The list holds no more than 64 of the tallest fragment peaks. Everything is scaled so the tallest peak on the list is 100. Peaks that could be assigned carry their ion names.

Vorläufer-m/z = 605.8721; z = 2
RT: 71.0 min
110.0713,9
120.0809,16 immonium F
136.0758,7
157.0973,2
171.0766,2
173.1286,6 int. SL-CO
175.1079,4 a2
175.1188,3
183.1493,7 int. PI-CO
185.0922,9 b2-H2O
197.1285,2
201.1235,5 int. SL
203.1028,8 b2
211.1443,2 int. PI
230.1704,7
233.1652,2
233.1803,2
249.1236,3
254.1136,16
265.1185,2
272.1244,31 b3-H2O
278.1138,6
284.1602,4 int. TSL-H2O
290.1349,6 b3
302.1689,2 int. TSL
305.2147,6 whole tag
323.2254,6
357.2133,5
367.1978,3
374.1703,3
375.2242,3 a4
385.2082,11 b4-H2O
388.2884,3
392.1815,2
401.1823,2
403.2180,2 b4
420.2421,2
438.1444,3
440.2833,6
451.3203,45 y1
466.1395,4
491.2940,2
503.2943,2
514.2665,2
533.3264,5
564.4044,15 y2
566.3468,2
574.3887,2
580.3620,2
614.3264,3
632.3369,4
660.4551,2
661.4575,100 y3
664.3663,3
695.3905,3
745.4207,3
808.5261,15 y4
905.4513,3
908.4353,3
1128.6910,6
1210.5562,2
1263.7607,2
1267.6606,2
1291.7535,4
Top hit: TTSLFPIK[TMTpro] (99%)
Modified residues: a TMTpro tag on K8; Theoretical neutral mass: 1209.7294 Da; Precursor mass error: +0.2 ppm; Cleavages seen: 6 of 7; Protein: Sorting nexin-1 (Snx1, Q99N27); Location: 62-69; Taxon: Rattus norvegicus; Neutral mass: 1209.730 Da; Stretches of unproven order: none

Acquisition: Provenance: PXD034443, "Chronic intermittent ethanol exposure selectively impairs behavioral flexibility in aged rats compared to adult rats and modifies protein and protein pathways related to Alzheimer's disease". Species of origin: Rattus norvegicus. The proteins had been digested by trypsin. Analysis was carried out on Q Exactive HF.